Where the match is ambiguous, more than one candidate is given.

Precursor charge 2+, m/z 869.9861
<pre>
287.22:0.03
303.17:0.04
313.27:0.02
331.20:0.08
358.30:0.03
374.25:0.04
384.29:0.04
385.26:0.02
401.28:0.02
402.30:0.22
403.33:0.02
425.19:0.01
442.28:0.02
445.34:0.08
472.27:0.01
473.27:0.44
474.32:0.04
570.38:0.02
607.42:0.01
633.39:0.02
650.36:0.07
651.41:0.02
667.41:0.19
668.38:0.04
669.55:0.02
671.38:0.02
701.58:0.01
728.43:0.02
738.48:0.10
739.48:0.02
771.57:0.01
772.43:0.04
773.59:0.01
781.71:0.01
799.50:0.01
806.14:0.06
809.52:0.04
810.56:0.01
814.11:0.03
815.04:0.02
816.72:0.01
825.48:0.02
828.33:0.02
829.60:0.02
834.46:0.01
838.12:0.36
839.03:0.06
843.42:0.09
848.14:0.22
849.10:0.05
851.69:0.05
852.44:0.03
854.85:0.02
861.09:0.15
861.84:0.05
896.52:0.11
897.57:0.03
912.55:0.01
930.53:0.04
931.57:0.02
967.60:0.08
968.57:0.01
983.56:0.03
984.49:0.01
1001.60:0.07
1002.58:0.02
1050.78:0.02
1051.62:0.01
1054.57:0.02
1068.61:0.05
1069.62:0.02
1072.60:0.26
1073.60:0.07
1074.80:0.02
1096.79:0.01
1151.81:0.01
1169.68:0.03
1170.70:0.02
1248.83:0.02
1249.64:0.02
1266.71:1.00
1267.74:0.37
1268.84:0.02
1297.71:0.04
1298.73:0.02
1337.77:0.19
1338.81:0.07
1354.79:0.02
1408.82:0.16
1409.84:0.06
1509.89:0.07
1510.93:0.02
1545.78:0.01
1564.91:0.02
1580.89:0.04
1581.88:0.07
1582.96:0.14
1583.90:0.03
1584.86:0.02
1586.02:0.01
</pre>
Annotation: y4 442.28, y6 667.41, y7 738.48, y8 809.52, y9 896.52, y10 967.60, y11 1068.61, y13 1266.71, y14 1337.77, y15 1408.82, b1 331.20, b2 402.30, b3 473.27, b5 671.38, b6 772.43, b7 843.42, b8 930.53, b9 1001.60, b10 1072.60, b12 1297.71, b13 1354.79, b15 1564.91, y6-NH3 650.36, b2-H2O 384.29, b7-H2O 825.48, b9-H2O 983.56, a1 303.17, a2 374.25, a3 445.34, p-H2O^2+ 861.09, b2 iso1 403.33, b3 iso1 474.32, y6-NH3 iso1 651.41, y6 iso1 668.38, y7 iso1 739.48, b6 iso1 773.59, y8 iso1 810.56, y9 iso1 897.57, b8 iso1 931.57, y10 iso1 968.57, b9-H2O iso1 984.49, b9 iso1 1002.58, y11 iso1 1069.62, b10 iso1 1073.60, y13 iso1 1267.74, b12 iso1 1298.73, y14 iso1 1338.81, y15 iso1 1409.84
Call: (tmt)-TAAPTTASAAPQGPLR
Probability correct: 0.99
Precursor error: +0.0 ppm
Bond coverage: 12 of 15
Protein match: E1A-binding protein p400 (EP400, Q96L91)
Organism: Homo sapiens
Order not fixed by the main ion series: P4-T5, P11-Q12, P14-L15

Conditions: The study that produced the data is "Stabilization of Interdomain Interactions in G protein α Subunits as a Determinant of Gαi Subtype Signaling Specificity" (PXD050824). In terms of species, the sample is from Homo sapiens. Proteins were subjected to digestion with trypsin. Fragmentation was carried out by CID, with Orbitrap Fusion as the instrument. Fragment m/z values are accurate only to about 0.5.